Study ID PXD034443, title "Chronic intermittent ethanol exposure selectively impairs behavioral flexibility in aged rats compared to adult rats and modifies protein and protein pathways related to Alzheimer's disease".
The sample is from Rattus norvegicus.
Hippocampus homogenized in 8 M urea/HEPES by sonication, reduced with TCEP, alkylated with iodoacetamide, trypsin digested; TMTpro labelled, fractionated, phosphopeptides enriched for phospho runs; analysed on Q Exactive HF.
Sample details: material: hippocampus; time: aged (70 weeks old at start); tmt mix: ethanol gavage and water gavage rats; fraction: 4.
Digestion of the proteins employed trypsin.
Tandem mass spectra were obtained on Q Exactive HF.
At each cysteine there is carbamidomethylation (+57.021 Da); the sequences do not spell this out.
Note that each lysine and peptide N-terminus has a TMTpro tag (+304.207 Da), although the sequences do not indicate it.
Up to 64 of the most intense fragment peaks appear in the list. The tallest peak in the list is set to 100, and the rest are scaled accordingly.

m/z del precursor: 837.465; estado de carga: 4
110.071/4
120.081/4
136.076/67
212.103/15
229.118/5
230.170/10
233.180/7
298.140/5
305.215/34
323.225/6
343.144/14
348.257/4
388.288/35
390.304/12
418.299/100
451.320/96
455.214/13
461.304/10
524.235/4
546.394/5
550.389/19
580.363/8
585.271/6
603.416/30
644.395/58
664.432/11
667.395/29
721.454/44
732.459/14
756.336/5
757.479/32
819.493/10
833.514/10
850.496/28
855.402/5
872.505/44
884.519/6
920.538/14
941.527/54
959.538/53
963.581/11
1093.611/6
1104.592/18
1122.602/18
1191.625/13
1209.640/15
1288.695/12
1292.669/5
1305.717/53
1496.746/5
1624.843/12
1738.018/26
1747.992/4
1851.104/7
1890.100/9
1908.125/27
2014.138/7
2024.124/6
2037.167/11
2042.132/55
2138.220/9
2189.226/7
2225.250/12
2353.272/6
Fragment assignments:
mz,ion
451.320,y1
550.389,y2
664.432,y3
721.454,y4
850.496,y5
963.581,y6
1305.717,y9
1738.018,y10
1851.104,y11
1908.125,y12
2037.167,y13
2138.220,y14
2225.250,y15
418.299,b1
644.395,b3
757.479,b4
872.505,b5
959.538,b6
1122.602,b7
1209.640,b8
1496.746,b11
2042.132,b13
1288.695,y9-17
1890.100,y12-18
941.527,b6-18
1104.592,b7-18
1191.625,b8-18
1292.669,b9-18
2024.124,b13-18
390.304,a1
2014.138,a13
212.103,internal PN
229.118,internal ID
343.144,internal PNM
455.214,internal PEID
546.394,internal LK
585.271,internal PNMLE
603.416,internal GLK
732.459,internal EGLK
136.076,immonium Y
305.215,tag ion
Peptide: IPEIDSYSTEGLKPNMLEGNVK
Probability correct: 99%
Alternative assignments: nothing close
Formula: C130[13C]21H247N29[15N]6O46S
Calculated monoisotopic mass: 3345.8312 Da
Bond coverage: 18 of 21
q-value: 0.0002
Measured neutral mass: 3345.831 Da